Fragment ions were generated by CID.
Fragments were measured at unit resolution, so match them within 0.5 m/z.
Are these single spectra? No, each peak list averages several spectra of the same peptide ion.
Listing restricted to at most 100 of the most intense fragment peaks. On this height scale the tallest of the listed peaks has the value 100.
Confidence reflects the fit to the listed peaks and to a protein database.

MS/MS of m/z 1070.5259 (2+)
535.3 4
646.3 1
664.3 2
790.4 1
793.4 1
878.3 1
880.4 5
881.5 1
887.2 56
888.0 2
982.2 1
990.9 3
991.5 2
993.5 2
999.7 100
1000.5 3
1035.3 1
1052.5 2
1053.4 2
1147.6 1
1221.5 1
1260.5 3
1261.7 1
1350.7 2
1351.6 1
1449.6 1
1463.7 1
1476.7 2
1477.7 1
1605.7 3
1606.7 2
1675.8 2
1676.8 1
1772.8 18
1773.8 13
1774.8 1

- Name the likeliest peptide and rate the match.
  AAPQPPEVEEVLSEEPYQK (confidence 0.99)

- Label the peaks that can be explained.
  y4 at 535.3 | y5 at 664.3 | y6 at 793.4 | y7 at 880.4 | y8 at 993.5 | y11 at 1350.7 | y15 at 1772.8 | y15^2 at 887.2 | y17^2 at 999.7 | b8 at 790.4 | b11 at 1147.6 | b12 at 1260.5 | b14 at 1476.7 | b15 at 1605.7 | y7 iso1 at 881.5 | b12 iso1 at 1261.7 | y11 iso1 at 1351.6 | b14 iso1 at 1477.7 | b15 iso1 at 1606.7 | y15 iso1 at 1773.8

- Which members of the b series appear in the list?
  b8, b11, b12, b14 and b15.

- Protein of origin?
  Uncharacterized protein C11C11.06c (SPBC11C11.06c, Q10195), residues 29 to 47.

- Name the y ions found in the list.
  y4, y5, y6, y7, y8, y11, y15 and y17.

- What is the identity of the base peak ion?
  At m/z 999.7 the ion is y17^2, which denotes the last 17 residues (PQPPEVEEVLSEEPYQK), charge 2+.